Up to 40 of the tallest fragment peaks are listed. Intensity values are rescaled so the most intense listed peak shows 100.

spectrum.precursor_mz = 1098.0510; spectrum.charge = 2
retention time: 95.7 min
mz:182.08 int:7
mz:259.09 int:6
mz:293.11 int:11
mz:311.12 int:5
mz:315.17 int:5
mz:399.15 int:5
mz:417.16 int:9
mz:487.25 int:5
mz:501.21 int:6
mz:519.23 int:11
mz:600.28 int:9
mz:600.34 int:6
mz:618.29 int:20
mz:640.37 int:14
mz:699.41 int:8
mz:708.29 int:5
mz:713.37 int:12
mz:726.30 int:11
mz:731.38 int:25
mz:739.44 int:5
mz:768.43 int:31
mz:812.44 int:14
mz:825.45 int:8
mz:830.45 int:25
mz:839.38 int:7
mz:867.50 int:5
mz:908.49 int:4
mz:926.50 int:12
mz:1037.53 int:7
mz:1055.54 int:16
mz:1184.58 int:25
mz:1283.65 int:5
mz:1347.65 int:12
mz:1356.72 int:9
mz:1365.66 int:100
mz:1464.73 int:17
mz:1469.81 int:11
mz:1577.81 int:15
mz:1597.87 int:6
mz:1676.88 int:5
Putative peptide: MATSQVLVPSKDVLQGTEEY
Match probability: 0.90
Other possibilities: none
Mods: none
Precursor error: +2.1 ppm
Backbone bonds with an ion: 9 of 19
Identified fragments: 182.08 [y1], 311.12 [y2], 726.30 [y6], 839.38 [y7], 1365.66 [y12], 1464.73 [y13], 1577.81 [y14], 1676.88 [y15], 519.23 [b5], 618.29 [b6], 731.38 [b7], 830.45 [b8], 1356.72 [b13], 1469.81 [b14], 1597.87 [b15], 293.11 [y2-H2O], 708.29 [y6-H2O], 1347.65 [y12-H2O], 501.21 [b5-H2O], 600.28 [b6-H2O], 713.37 [b7-H2O], 812.44 [b8-H2O], 259.09 [internal-EE], 315.17 [internal-SQV], 417.16 [internal-GTEE], 640.37 [internal-PSKDVL]

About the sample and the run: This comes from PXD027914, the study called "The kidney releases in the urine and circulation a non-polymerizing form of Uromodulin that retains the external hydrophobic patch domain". The sample is from Homo sapiens. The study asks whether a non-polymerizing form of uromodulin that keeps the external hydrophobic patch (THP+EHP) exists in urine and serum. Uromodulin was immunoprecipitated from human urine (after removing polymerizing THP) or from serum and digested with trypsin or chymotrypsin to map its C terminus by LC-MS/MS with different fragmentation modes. The digest was prepared with chymotrypsin. Fragmented by HCD.